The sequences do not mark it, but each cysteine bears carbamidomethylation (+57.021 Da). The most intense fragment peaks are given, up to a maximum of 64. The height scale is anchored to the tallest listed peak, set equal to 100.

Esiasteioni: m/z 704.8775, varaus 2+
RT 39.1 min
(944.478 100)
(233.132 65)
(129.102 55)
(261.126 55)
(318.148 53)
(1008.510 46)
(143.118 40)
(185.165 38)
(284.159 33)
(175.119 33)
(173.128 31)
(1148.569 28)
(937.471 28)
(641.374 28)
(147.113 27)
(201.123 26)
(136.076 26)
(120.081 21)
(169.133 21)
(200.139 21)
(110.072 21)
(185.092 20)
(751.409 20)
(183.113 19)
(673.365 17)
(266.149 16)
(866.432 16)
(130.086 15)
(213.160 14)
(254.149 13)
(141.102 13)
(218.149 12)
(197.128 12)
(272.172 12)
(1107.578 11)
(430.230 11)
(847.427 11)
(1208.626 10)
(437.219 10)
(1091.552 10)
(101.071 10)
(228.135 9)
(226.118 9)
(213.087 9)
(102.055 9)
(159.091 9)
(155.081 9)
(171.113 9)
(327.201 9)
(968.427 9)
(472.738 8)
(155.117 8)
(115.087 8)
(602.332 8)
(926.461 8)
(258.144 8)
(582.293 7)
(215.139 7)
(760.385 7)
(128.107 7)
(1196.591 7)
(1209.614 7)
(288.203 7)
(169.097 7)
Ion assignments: 175.12 -> y1; 288.20 -> y2; 751.41 -> y6; 866.43 -> y7; 937.47 -> y8; 1008.51 -> y9; 1107.58 -> y10; 1208.63 -> y11; 201.12 -> b2; 183.11 -> b2-18; 284.16 -> b3-18; 173.13 -> a2; 101.07 -> imm(Q); 120.08 -> imm(F)
Best hit: VTTVAADQSFTIR, 99%
Molecular formula: C61H101N17O21
Monoisotopic mass: 1407.7358 Da
Error: +3.3 ppm
Intensity explained: 25%
Backbone bonds with an ion: 8 of 12
Source protein: Ephrin type-A receptor 1 (EPHA1, P21709)
Protein positions: 145-157
Species: Homo sapiens
Observed mass: 1407.740 Da

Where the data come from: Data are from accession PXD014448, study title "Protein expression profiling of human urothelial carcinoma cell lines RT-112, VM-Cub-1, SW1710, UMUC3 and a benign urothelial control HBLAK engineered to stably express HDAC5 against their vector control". Source organism: Homo sapiens. Conditions of this sample: strain: RT-112; material: cultured cells; genotype: empty vector control; health: urothelial carcinoma; medium: DMEM GlutaMAX with 10% fetal calf serum. Proteins were cut into peptides with trypsin. The mass spectrometer used was Q Exactive, with HCD as the fragmentation method.